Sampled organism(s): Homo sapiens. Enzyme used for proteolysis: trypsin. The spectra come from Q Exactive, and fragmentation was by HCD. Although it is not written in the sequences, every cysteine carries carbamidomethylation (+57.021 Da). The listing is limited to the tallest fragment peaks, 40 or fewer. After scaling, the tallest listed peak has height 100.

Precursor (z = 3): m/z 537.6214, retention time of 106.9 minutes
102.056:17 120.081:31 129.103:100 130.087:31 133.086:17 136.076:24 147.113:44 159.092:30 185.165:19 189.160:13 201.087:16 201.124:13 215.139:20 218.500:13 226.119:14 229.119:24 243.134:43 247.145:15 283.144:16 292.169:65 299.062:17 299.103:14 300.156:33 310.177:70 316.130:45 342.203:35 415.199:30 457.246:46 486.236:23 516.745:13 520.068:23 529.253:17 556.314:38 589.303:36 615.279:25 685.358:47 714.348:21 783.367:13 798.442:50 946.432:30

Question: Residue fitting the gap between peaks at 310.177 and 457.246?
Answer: Taking the difference yields 147.069, in agreement with phenylalanine (F), residue mass 147.068.

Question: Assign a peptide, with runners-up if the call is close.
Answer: {"WEVAEVVLEVFYK": "99%"}

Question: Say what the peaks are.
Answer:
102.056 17 imm E
120.081 31 imm F
129.103 100 y1-H2O
130.087 31 y1-NH3
133.086 17 ?
136.076 24 imm Y
147.113 44 y1
159.092 30 imm W
185.165 19 ?
189.160 13 ?
201.087 16 internal AE
201.124 13 internal EV-CO
215.139 20 internal LE-CO
218.500 13 ?
226.119 14 ?
229.119 24 internal EV
243.134 43 internal LE
247.145 15 internal VF
283.144 16 ?
292.169 65 ?
299.062 17 ?
299.103 14 ?
300.156 33 internal EVA
310.177 70 y2
316.130 45 b2
342.203 35 internal VLE
415.199 30 b3
457.246 46 y3
486.236 23 b4
516.745 13 ?
520.068 23 ?
529.253 17 ?
556.314 38 y4
589.303 36 ?
615.279 25 b5
685.358 47 y5
714.348 21 b6
783.367 13 ?
798.442 50 y6
946.432 30 ?

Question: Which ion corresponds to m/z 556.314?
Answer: The peak at m/z 556.314 is assigned to y4, which represents the last 4 residues (VFYK), charge 1+.

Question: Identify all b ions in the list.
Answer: b2, b3, b4, b5 and b6.

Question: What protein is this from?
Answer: Nuclear pore complex protein Nup205 (NUP205, Q92621), residues 759 to 771.